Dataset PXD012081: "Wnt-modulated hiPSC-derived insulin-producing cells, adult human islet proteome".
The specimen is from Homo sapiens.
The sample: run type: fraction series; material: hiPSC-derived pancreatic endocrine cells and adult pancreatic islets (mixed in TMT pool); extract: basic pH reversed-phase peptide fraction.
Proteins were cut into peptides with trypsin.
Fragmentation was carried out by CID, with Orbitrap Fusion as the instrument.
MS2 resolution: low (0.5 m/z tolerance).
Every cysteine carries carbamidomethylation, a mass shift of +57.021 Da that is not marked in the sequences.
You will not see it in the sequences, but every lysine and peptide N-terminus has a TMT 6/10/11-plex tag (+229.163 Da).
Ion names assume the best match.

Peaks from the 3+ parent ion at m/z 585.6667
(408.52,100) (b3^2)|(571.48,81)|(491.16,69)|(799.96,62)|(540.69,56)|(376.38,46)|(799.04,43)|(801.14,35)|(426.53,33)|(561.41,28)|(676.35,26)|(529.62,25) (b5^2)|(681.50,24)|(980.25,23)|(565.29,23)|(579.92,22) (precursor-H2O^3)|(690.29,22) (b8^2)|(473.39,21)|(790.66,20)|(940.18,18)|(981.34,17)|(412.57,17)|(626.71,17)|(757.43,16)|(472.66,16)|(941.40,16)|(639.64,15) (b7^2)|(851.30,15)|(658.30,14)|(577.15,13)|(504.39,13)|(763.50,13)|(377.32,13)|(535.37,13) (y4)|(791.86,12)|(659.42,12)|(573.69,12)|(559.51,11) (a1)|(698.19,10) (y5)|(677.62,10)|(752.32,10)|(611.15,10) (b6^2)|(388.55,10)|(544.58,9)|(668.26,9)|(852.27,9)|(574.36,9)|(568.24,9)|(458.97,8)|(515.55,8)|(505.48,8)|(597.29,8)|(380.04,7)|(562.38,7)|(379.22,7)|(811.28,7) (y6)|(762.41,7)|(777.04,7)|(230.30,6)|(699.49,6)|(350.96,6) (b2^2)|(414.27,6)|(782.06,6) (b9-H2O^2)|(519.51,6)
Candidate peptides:
1) KLDELYGTW[Oxidation]R: 90%
Mods: oxidation on W9
Precursor error: +0.8 ppm
Matched intensity: 20%
Bond coverage: 7 of 9
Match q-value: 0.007
Taxon: Homo sapiens